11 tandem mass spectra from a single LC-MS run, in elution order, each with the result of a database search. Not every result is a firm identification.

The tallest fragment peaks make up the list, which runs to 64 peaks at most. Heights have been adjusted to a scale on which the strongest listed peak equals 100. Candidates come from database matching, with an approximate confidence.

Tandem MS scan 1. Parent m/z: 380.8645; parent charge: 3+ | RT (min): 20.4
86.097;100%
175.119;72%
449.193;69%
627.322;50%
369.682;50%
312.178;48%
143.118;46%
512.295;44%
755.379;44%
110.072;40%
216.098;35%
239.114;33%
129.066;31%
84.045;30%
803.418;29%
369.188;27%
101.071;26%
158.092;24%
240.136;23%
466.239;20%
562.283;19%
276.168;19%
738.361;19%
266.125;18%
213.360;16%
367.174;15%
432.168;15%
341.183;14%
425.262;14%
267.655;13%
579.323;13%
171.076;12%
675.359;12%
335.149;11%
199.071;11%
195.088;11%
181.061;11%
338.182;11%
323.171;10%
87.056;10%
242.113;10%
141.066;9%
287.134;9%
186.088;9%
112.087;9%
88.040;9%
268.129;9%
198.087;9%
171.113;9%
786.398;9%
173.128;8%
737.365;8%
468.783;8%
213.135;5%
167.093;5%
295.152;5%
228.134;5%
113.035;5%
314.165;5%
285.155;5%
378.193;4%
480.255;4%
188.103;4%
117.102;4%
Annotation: -
Peptide matches: unknown

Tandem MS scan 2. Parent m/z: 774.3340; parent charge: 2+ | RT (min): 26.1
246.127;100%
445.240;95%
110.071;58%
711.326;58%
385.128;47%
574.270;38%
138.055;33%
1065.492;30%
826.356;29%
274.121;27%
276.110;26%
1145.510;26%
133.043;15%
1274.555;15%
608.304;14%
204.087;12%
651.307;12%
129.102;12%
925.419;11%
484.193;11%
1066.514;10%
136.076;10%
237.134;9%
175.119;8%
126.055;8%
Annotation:
- y1, 175.12
- y6, 574.27
- y7, 711.33
- y8, 826.36
- y9, 925.42
- y11, 1145.51
- y12, 1274.56
- b2, 274.12
- a1, 133.04
- a2, 246.13
- Imm-H, 110.07
- Imm-Y, 136.08
Peptide matches:
1. C[Carbamidomethyl]IEGYVDHGGNNGR [0.95]

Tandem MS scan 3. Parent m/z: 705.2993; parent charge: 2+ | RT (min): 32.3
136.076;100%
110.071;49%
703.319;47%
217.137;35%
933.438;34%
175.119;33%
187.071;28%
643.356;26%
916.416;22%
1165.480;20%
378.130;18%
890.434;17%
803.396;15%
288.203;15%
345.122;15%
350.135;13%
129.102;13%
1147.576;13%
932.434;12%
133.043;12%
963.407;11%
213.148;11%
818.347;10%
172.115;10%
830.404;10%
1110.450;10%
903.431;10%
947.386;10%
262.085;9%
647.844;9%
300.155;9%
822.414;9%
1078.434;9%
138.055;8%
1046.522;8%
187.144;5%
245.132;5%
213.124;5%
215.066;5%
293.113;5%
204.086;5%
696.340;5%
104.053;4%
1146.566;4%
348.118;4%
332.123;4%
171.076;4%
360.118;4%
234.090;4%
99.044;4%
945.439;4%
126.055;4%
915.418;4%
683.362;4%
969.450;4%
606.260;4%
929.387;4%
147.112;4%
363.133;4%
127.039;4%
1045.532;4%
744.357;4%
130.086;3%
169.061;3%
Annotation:
- y1, 147.11
- y5, 606.26
- y6, 703.32
- y7, 818.35
- y8, 947.39
- y9, 1110.45
- b2, 187.07
- b3, 300.16
- y1-H2O, 129.10
- y1-NH3, 130.09
- b2-H2O, 169.06
- Imm-C(cam), 133.04
- Imm-Y, 136.08
Peptide matches:
1. EGLYEDPNNC[Carbamidomethyl]AK [0.85]
2. other [0.15]

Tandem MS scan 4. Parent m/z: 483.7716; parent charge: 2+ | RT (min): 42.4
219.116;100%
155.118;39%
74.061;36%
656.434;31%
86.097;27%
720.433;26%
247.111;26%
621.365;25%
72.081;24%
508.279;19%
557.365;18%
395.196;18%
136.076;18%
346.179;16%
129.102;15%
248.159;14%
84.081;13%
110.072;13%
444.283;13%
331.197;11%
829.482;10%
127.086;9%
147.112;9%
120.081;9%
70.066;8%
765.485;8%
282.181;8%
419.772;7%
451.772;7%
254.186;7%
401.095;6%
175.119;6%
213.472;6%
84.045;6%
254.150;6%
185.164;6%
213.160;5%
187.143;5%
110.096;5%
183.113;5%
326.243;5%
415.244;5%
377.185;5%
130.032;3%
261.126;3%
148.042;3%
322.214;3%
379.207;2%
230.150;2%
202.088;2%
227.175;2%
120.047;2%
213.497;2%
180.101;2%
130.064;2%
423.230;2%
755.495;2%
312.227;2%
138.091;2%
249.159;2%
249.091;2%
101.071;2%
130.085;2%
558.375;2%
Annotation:
- y1, 147.11
- y2, 248.16
- y3, 395.20
- y4, 508.28
- y5, 621.37
- b3, 346.18
- y1-H2O, 129.10
- y1-NH3, 130.09
- y2-H2O, 230.15
- y3-CH4SO, 331.20
- y3-H2O, 377.19
- y4-CH4SO, 444.28
- y5-CH4SO, 557.37
- precursor-CH4SO^2, 451.77
- Imm-T, 74.06
- Imm-K-NH3, 84.08
- Imm-L/I, 86.10
Peptide matches:
1. MLTILM[Oxidation]TK [0.85]
2. other [0.15]

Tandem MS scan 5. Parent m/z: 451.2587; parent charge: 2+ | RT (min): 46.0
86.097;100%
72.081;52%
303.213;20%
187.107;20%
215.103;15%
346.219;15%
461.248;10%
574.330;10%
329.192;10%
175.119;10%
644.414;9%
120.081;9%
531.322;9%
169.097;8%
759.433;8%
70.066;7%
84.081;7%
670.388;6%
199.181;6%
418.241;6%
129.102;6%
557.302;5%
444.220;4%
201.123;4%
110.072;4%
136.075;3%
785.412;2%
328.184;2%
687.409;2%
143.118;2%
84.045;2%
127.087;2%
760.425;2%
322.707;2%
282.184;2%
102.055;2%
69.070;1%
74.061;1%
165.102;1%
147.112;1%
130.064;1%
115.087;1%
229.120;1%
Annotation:
- y1, 175.12
- y2, 303.21
- y5, 574.33
- y6, 687.41
- b2, 215.10
- b3, 328.18
- y5-NH3, 557.30
- y6-NH3, 670.39
- a2, 187.11
- Imm-V, 72.08
- Imm-K-NH3, 84.08
- Imm-L/I, 86.10
Peptide matches:
1. DVIGDVKR [0.30]
2. other [0.70]

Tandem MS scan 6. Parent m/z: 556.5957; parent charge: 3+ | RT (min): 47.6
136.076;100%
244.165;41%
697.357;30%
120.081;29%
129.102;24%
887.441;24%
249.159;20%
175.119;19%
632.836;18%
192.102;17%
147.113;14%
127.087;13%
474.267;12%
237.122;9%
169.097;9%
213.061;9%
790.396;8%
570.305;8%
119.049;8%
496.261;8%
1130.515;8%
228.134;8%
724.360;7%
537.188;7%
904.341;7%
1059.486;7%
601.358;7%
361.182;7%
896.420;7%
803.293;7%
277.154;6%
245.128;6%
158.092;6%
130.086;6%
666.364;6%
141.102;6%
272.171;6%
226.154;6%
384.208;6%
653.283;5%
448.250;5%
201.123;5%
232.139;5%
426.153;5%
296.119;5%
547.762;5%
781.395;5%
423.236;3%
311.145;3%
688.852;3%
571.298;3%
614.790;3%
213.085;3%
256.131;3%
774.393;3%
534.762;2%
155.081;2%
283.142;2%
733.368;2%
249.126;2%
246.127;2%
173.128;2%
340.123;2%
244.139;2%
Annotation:
- y1, 175.12
- y3, 423.24
- y4, 570.31
- y5, 733.37
- y6, 790.40
- y7, 887.44
- b3, 426.15
- b5, 653.28
- y1-NH3, 158.09
- b4-NH3, 537.19
- int(QPG), 283.14
- Imm-F, 120.08
- Imm-Y, 136.08
Peptide matches:
1. QC[Carbamidomethyl]HQVQPGYFFTR [0.98]

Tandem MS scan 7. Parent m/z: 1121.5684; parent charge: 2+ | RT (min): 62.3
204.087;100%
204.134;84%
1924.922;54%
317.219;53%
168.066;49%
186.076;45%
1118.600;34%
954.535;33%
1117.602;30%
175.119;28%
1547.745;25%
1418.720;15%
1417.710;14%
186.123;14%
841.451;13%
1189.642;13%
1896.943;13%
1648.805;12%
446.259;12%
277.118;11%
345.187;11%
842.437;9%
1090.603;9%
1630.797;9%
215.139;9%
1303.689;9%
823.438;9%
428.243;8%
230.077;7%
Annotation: -
Peptide matches: unassigned

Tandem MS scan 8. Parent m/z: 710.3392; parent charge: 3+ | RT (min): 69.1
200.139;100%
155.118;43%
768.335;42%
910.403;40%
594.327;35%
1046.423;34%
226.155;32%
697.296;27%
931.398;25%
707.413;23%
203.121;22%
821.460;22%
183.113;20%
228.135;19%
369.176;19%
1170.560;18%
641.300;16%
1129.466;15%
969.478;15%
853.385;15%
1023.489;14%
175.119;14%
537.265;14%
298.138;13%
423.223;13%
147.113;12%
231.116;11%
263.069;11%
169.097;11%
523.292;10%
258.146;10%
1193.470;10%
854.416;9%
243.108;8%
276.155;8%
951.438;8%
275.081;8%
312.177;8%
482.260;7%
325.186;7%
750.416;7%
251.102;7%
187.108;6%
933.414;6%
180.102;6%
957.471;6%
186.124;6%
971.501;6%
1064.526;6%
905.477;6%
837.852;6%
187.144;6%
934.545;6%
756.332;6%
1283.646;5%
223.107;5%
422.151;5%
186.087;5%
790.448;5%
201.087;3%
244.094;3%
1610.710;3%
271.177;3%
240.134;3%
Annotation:
- y1, 147.11
- y2, 276.16
- y3, 423.22
- y4, 537.27
- y5, 697.30
- y6, 768.34
- y7, 931.40
- y8, 1046.42
- y16^2, 951.44
- b2, 228.14
- y2-H2O, 258.15
- b7-H2O, 750.42
- b8-H2O, 821.46
- b9-H2O, 934.55
- a2, 200.14
- int(C[Carbamidomethyl]NF), 422.15
Peptide matches:
1. NLTKPVDALMDYAC[Carbamidomethyl]NFEK [0.99]

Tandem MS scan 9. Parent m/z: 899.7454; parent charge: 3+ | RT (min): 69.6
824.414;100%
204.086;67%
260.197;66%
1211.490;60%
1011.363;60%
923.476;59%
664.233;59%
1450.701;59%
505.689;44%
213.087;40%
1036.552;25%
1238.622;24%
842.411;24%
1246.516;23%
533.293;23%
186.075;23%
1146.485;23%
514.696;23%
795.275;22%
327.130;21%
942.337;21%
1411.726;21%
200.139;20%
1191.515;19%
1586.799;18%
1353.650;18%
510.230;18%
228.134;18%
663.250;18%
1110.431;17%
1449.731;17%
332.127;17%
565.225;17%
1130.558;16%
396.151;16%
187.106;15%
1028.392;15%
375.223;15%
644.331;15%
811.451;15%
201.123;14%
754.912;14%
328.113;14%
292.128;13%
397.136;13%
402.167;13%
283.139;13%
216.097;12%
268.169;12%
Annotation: -
Peptide matches: unknown
A peptide near this m/z would explain some peaks: QDGGGEHMFSVTPDNSLVYQSADLK, charge 3, m/z 899.08; its peaks: y2 260.20, y3 375.22, y5 533.29, y7 824.41, b12 1246.52, y13 1449.73

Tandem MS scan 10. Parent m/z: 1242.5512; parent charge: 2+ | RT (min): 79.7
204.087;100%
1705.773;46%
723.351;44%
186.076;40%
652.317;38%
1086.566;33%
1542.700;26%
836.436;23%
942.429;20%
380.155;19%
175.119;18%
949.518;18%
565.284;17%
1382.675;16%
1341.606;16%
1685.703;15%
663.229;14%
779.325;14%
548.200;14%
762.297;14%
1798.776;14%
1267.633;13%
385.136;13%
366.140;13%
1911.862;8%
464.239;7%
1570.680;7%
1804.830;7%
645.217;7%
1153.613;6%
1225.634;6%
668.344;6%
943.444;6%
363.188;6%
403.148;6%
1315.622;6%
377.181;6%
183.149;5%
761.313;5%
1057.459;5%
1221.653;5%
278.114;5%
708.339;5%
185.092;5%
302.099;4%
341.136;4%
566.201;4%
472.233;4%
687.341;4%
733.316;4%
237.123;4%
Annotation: -
Peptide matches: none found

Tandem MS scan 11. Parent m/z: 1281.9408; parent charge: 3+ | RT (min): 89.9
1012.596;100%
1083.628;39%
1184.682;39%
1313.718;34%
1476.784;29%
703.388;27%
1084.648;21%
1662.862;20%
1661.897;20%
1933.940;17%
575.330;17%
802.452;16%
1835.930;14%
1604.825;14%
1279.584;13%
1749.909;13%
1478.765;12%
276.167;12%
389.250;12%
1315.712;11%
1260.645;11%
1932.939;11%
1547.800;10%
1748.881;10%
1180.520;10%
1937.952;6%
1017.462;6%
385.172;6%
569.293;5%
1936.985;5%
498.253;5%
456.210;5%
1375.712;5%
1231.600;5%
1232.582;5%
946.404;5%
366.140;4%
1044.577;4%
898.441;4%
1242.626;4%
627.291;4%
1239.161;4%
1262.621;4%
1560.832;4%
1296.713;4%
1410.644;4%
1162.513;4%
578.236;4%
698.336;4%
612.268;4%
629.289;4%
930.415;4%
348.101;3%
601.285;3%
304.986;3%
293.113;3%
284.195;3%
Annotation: -
Peptide matches: none found

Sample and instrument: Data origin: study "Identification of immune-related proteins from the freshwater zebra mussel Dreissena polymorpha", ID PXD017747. Sample from Dreissena polymorpha. The protein sample was treated with trypsin for digestion. Mass spectrometer used: Q Exactive HF.